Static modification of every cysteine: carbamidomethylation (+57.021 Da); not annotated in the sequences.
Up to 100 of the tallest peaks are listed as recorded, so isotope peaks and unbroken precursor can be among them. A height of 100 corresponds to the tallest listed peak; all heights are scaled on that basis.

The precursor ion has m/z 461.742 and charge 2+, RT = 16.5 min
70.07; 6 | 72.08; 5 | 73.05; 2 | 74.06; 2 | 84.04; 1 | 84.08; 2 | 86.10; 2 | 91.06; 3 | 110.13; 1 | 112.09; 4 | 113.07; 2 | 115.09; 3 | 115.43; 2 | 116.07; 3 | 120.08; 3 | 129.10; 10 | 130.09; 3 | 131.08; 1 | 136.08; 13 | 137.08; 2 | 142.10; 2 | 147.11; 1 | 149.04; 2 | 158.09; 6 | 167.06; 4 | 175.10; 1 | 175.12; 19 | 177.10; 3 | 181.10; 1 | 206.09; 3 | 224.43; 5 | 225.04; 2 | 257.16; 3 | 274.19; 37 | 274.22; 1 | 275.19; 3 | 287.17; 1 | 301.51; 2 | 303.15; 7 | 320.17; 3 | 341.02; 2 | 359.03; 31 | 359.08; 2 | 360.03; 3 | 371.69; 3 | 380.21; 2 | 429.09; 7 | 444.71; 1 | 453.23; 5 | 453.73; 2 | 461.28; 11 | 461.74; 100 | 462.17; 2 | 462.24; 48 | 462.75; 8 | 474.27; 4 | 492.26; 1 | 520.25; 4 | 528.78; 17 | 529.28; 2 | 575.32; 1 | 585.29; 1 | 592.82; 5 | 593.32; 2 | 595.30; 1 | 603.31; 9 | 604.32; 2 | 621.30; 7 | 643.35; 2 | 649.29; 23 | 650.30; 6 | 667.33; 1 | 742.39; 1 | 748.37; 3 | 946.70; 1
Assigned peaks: 175.12 y1 +R | 274.19 y2 +V | 474.27 y4 +AE | 603.31 y5 +E | 380.21 y6^2 +R | 320.17 b2 +YR | 520.25 b4 +EA | 649.29 b5 +E | 748.37 b6 +V | 158.09 y1-NH3 | 257.16 y2-NH3 | 585.29 y5-H2O | 742.39 y6-NH3 | 371.69 y6-NH3^2 | 303.15 b2-NH3 | 492.26 a4 | 621.30 a5 | 453.23 precursor-NH3^2 | 461.74 precursor^2 | 72.08 immonium V | 84.04 immonium E-H2O | 112.09 immonium R-NH3 | 136.08 immonium Y | 137.08 immonium Y isotope | 275.19 y2 isotope | 462.24 precursor^2 isotope | 462.75 precursor^2 2nd isotope | 604.32 y5 isotope | 650.30 b5 isotope
Leading candidate: YREAEVR (0.99)
PTMs: none
Formula: C39H63N13O13
Monoisotopic mass: 921.4668 Da
Cleavages seen: 6 of 6
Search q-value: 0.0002
Measured neutral mass: 921.469 Da

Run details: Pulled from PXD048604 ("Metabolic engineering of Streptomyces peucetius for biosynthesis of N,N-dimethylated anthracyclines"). Taxonomy: Streptomyces peucetius subsp. caesius. Digestion of the proteins employed trypsin. Measured on Q Exactive HF (HCD).